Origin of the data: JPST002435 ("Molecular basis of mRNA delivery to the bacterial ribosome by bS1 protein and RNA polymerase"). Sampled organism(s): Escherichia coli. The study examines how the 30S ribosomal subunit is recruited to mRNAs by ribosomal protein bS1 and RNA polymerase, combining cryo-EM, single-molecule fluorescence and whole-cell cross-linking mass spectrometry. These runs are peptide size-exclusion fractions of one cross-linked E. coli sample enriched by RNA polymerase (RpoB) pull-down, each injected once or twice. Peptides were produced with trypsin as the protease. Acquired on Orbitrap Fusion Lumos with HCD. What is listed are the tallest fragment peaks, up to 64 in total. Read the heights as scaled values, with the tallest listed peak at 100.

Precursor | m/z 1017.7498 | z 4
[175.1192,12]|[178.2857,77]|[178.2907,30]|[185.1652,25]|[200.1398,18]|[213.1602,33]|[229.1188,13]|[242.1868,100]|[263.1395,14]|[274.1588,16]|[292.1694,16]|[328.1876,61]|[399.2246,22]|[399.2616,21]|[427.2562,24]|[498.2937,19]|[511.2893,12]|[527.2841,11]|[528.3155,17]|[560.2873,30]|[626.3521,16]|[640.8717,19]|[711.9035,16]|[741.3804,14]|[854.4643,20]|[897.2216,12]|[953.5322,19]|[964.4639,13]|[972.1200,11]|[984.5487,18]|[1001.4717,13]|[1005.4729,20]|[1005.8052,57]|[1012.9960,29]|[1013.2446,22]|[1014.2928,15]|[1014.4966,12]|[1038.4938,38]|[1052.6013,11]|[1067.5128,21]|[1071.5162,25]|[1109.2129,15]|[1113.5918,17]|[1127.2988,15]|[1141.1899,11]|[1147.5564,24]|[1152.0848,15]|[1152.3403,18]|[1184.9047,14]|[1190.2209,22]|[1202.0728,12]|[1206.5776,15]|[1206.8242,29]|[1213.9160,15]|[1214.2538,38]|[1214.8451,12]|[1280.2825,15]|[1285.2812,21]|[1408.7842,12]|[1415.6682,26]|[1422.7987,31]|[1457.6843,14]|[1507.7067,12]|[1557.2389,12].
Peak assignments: {"175.1192": "y1 +R", "528.3155": "y4 +E[+14.0157]PL", "984.5487": "y9", "1113.5918": "y10 +E", "1422.7987": "y13 +PVI", "711.9035": "y13^2", "213.1602": "b2 +LV", "328.1876": "b3 +D", "427.2562": "b4 +V", "498.2937": "b5 +A", "626.3521": "b6 +Q", "741.3804": "b7 +D", "854.4643": "b8 +L", "953.5322": "b9 +V", "1052.6013": "b10 +V", "511.2893": "y4-17", "185.1652": "a2", "399.2616": "a4", "1013.2446": "precursor-18^4", "399.2246": "VIEG internal"}
Call: LVDVAQDLVVTEDDC[+57.0215]GTHEGIMM[+15.9949]TPVIEGGDVKE[+14.0157]PLR - 20%; or LVDVAQDLVVTEDDC[+57.0215]GTHEGIM[+15.9949]MTPVIEGGDVKE[+14.0157]PLR - 20%
The fragments leave the site open.
Neutral mass: 4066.970 Da